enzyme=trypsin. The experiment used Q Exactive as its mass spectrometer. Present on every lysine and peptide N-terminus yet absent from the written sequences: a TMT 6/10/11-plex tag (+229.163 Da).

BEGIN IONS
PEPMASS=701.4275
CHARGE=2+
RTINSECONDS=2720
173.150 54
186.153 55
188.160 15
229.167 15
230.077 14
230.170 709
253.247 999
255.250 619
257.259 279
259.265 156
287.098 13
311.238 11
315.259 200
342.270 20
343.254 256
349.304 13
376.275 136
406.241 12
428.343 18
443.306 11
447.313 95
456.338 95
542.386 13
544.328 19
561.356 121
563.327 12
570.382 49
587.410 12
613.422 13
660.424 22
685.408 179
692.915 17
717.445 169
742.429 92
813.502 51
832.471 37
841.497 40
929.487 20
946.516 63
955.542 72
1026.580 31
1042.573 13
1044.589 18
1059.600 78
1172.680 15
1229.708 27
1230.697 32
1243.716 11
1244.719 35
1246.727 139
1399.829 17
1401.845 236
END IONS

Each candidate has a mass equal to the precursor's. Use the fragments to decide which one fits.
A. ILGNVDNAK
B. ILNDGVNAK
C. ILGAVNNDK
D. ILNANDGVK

ILNDGVNAK, labeled B.

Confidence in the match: confident, 99%
Peak identities: 230.170 intact tag, 287.098 internal NDG, 315.259 a1, 343.254 b1, 376.275 y1, 428.343 a2, 447.313 y2, 456.338 b2, 542.386 a3, 544.328 y3-NH3, 561.356 y3, 570.382 b3, 660.424 y4, 685.408 b4, 692.915 parent-NH3^2, 717.445 y5, 742.429 b5, 813.502 a6, 832.471 y6, 841.497 b6, 929.487 y7-NH3, 946.516 y7, 955.542 b7, 1026.580 b8, 1042.573 y8-NH3, 1059.600 y8, 1401.845 parent